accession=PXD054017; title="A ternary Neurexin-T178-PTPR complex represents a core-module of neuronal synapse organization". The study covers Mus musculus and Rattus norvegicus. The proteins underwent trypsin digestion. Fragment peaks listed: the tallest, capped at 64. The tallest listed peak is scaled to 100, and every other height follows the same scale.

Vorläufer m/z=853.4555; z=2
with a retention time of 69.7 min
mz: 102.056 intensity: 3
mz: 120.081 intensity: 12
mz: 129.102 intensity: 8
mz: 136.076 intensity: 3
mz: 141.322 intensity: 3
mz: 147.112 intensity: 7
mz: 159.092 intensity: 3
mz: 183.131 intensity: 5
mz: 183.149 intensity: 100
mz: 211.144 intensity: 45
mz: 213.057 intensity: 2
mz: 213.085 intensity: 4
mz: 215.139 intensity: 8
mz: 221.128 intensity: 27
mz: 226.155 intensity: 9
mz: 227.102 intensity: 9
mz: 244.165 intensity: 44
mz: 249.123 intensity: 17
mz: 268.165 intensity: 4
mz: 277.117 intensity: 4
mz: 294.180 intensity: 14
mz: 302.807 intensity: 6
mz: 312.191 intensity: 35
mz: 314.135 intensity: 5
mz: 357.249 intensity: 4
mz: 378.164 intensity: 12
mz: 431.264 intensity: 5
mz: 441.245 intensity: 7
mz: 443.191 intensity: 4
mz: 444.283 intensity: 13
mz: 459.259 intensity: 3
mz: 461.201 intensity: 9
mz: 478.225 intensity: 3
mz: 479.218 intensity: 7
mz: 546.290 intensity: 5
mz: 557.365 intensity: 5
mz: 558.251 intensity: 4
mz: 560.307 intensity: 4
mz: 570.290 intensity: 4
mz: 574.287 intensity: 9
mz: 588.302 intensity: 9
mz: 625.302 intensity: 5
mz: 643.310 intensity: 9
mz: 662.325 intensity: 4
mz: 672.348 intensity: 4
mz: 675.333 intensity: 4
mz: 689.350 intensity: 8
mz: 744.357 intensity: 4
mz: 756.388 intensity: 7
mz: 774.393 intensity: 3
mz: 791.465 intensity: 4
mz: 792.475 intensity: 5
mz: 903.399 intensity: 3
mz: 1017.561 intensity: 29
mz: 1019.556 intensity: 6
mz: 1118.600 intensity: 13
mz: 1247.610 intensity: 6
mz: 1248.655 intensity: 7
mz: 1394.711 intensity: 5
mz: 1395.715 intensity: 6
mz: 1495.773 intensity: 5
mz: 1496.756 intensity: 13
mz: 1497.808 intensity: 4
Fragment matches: y1+ +K (147.112), y2+ +P (244.165), y3+ +L (357.249), y4+ +S (444.283), y5+ +I (557.365), y7+ +SF (791.465), y9+ +PE (1017.561), y10+ +T (1118.600), y12+ +FE (1394.711), y13+ +T (1495.773), b2+ +PI (211.144), b3+ +T (312.191), b4+ +F (459.259), b5+ +E (588.302), b6+ +T (689.350), y1-H2O+ (129.102), y2-H2O+ (226.155), b3-H2O+ (294.180), b4-H2O+ (441.245), b5-H2O+ (570.290), a2+ (183.149), a4+ (431.264), a5+ (560.307), int(IT) (215.139), int(TF-CO) (221.128), int(PE) (227.102), int(TF) (249.123), int(FE) (277.117), int(PES) (314.135), int(TFE) (378.164), int(PESF) (461.201), int(PESFI) (574.287), immonium E (102.056), immonium F (120.081), y7+ isotope (792.475), y12+ isotope (1395.715)
Putative peptide: PITFETPESFISLPK
ID confidence: confident, 99%
Lower-ranked matches: none in contention
Modifications: none | Theoretical neutral mass: 1704.8974 Da | Error: -0.6 ppm | Share of listed intensity explained: 79% | Cleavages seen: 11 of 14 | Observed mass: 1704.896 Da | Termini: one end was not made by the enzyme | Order not shown by the fragments: P1-I2, P7-E8, S9-F10